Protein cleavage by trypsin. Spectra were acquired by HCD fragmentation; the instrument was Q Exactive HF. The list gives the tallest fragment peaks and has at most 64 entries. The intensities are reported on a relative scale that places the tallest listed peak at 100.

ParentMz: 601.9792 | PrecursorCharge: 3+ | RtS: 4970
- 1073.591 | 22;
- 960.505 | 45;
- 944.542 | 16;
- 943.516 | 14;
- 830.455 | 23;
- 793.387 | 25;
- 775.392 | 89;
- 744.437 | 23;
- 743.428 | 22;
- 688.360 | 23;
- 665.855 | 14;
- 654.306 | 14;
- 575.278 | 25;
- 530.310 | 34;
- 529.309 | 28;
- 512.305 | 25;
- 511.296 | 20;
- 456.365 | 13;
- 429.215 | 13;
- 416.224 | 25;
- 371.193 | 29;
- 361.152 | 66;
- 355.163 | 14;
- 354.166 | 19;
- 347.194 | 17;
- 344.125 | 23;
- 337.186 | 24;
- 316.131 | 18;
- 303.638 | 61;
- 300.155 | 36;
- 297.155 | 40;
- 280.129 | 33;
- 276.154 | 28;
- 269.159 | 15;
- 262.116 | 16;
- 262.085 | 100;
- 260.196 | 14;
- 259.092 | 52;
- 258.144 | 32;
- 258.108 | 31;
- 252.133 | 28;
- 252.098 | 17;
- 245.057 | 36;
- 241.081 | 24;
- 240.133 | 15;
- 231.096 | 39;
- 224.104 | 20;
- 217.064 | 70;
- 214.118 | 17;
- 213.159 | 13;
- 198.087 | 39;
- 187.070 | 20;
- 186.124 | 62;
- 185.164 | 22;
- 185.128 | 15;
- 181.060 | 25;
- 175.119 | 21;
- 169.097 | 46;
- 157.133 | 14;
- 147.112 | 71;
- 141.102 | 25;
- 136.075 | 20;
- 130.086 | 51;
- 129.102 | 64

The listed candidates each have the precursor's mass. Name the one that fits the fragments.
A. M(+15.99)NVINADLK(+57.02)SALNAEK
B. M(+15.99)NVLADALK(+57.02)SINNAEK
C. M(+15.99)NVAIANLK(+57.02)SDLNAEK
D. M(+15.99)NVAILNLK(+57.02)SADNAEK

M(+15.99)NVLADALK(+57.02)SINNAEK, candidate B. Matched ions (b and y): 6 for A, 11 for B, 5 for C and 5 for D.

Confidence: 90%
Fragment annotation:
262.085,b2+
775.392,y7+
147.112,y1+
361.152,b3+
129.102,y1-H2O+
130.086,y1-NH3+
960.505,y8+
297.155,b3-CH4SO+
198.087,b2-CH4SO+
300.155,int(LAD)
245.057,b2-NH3+
258.144,y2-H2O+
258.108,int(ADA)
371.193,int(LADA)
276.154,y2+
575.278,y5+
688.360,y6+
344.125,b3-NH3+
1073.591,y9+
347.194,y3+
665.855,y12++